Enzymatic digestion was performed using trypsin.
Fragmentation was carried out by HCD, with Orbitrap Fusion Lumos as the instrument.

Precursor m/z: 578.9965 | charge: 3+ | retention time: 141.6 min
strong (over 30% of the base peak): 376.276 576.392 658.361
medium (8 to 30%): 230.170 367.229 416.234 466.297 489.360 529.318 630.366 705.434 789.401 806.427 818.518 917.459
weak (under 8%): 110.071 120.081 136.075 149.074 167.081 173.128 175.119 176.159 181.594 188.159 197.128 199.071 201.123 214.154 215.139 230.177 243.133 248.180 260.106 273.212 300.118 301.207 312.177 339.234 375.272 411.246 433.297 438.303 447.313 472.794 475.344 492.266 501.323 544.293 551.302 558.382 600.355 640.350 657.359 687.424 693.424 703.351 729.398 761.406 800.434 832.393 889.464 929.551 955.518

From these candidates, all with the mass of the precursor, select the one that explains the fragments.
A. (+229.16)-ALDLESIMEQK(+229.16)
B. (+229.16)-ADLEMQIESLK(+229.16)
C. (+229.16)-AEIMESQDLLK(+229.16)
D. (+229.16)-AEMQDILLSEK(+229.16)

B
Matched b and y ions stand at 3 for A, 11 for B, 3 for C and 6 for D.

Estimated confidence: secure
Annotated peaks:
- internal-SL-CO, 173.13
- internal-SL, 201.12
- internal-LE-CO, 215.14
- cleaved tag, 230.17
- internal-LE, 243.13
- internal-MQ, 260.11
- a1, 273.21
- b1, 301.21
- y1, 376.28
- b2, 416.23
- y2, 489.36
- a3, 501.32
- b3, 529.32
- y3-H2O, 558.38
- y3, 576.39
- a4, 630.37
- b4-H2O, 640.35
- b4, 658.36
- y4-H2O, 687.42
- y4, 705.43
- a5, 761.41
- b5, 789.40
- y5, 818.52
- a6, 889.46
- b6, 917.46
- y6-NH3, 929.55
Looks chimeric with: (+229.16)-HVINFDLPSDIEEYVHR, charge 4, m/z 578.80; its peaks: y1 175.12, y2 312.18, y3 411.25, b2 466.30, b4 693.42, y5 703.35, y6 832.39, b6 955.52